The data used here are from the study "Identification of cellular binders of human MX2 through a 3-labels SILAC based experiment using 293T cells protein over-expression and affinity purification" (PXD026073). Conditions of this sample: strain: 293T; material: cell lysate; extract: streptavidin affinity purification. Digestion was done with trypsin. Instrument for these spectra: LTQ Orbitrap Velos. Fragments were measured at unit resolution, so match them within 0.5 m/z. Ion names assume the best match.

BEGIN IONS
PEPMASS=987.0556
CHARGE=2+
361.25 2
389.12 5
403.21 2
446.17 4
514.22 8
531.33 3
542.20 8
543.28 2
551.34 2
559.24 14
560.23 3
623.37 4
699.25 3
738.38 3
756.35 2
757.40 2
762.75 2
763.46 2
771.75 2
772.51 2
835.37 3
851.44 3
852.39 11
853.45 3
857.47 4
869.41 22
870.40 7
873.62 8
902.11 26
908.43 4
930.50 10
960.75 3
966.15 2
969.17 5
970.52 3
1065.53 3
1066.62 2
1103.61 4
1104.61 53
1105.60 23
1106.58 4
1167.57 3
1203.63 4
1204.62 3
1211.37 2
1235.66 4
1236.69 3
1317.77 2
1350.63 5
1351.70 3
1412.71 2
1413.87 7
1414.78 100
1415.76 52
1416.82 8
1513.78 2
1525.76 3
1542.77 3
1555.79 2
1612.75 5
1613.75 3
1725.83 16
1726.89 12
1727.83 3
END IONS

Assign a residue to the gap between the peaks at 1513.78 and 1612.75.
Spacing 98.97 -> valine (V), residue mass 99.07.

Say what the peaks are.
361.25 (y3+), 623.37 (y5+), 738.38 (y6+), 908.43 (y8+), 1104.61 (y10+), 1203.63 (y11+), 1317.77 (y12+), 1414.78 (y13+), 1542.77 (y14+), 902.11 (y16++), 930.50 (y17++), 559.24 (b5+), 869.41 (b8+), 1065.53 (b10+), 1235.66 (b12+), 1350.63 (b13+), 1513.78 (b14+), 1612.75 (b15+), 1725.83 (b16+), 1525.76 (y14-NH3+), 542.20 (b5-NH3+), 852.39 (b8-NH3+), 403.21 (a4+), 531.33 (a5+), 543.28 (b5-NH3+ isotope), 560.23 (b5+ isotope), 870.40 (b8+ isotope), 1066.62 (b10+ isotope), 1105.60 (y10+ isotope), 1204.62 (y11+ isotope), 1236.69 (b12+ isotope), 1351.70 (b13+ isotope), 1415.76 (y13+ isotope), 1613.75 (b15+ isotope), 1726.89 (b16+ isotope)

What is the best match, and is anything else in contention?
IGPYQPNVPVGIDYVIPK(+4)
ID confidence: very high

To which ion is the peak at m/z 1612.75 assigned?
The peak at m/z 1612.75 comes from b15+, that is, the first 15 residues (IGPYQPNVPVGIDYV), charge 1+.

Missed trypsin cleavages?
There are none.